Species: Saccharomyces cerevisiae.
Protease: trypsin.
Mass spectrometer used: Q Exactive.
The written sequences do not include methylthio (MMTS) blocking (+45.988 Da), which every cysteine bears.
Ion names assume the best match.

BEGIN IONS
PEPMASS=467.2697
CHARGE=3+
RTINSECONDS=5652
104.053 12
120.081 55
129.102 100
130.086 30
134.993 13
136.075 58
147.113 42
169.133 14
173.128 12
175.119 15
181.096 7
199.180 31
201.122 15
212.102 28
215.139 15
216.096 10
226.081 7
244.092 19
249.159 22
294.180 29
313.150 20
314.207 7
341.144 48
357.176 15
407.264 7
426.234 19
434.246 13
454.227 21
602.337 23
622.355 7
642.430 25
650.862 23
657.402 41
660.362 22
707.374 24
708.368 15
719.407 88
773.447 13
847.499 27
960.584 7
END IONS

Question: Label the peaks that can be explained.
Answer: y1 = 147.113 | y2 = 294.180 | y3 = 407.264 | y5 = 622.355 | y6 = 719.407 | y7 = 847.499 | y8 = 960.584 | y10²⁺ = 602.337 | y11²⁺ = 650.862 | y11³⁺ = 434.246 | y1-H2O = 129.102 | y1-NH3 = 130.086 | a2 = 169.133 | int PSQ = 313.150 | int PNE = 341.144 | int NEL = 357.176 | int PSQI = 426.234 | int PNEL = 454.227 | immonium F = 120.081

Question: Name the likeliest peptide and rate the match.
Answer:
1. VPNELKPSQIFK (99%)